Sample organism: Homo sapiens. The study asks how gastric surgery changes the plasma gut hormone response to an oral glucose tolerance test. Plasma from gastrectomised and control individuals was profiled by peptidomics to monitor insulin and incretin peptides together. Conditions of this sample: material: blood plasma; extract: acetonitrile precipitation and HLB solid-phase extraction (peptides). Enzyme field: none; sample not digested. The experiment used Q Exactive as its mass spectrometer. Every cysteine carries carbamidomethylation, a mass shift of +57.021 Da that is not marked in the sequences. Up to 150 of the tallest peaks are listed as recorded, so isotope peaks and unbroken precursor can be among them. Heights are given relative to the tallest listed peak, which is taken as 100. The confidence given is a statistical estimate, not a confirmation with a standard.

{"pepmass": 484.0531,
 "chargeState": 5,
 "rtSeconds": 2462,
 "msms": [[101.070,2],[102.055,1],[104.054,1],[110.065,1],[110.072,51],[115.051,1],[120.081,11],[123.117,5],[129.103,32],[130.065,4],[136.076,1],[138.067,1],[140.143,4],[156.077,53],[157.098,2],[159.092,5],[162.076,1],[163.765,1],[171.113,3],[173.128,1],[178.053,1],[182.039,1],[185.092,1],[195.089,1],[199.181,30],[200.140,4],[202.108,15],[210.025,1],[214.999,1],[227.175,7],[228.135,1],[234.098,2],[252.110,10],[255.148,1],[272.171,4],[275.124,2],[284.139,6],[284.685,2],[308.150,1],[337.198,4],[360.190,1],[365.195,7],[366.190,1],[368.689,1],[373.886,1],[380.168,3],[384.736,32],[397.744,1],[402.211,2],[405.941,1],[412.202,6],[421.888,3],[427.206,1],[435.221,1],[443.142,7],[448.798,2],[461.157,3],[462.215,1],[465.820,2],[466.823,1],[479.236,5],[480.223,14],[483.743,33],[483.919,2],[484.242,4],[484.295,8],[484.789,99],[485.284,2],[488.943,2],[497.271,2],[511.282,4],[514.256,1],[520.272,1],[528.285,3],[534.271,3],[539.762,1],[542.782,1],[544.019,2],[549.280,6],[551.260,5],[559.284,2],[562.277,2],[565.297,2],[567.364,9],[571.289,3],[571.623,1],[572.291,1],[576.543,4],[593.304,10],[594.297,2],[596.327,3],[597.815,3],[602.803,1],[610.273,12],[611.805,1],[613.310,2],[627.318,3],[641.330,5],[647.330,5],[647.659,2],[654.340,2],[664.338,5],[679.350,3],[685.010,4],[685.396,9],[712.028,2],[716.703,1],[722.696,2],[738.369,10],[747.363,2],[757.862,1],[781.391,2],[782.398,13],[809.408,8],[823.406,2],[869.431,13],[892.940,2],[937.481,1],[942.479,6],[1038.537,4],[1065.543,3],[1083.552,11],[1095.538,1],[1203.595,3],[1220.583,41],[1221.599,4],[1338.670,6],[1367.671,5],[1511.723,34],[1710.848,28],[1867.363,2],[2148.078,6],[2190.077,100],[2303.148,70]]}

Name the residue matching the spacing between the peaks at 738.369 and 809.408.
The distance between the peaks is 71.039, which fits the residue mass of alanine (A), 71.037.

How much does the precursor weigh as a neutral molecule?
The value is 2415.229 Da, the product of (m/z − 1.00728) and 5.

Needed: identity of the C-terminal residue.
Histidine, H.

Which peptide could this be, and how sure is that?
ILGGHLDAKGSFPWQAKMVSHH (98%)

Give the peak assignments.
156.08 = y1; 380.17 = y3; 479.24 = y4; 610.27 = y5; 738.37 = y6; 809.41 = y7; 562.28 = y9++; 1367.67 = y11; 1511.72 = y13; 1710.85 = y15; 2190.08 = y20; 1095.54 = y20++; 2303.15 = y21; 227.18 = b2; 138.07 = y1-H2O; 275.12 = y2-H2O; 747.36 = y13-H2O++; 199.18 = a2; 115.05 = internal GG; 171.11 = internal LG; 195.09 = internal GH; 200.14 = internal AK; 228.14 = internal LGG; 252.11 = internal GGH; 284.14 = internal PW; 365.20 = internal LGGH; 101.07 = imm Q; 104.05 = imm M; 110.07 = imm H; 120.08 = imm F; 159.09 = imm W

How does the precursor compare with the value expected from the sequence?
Calc. m/z 484.0527, error +0.9 ppm.

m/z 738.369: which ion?
m/z 738.369: y6, the last 6 residues (KMVSHH), charge 1+.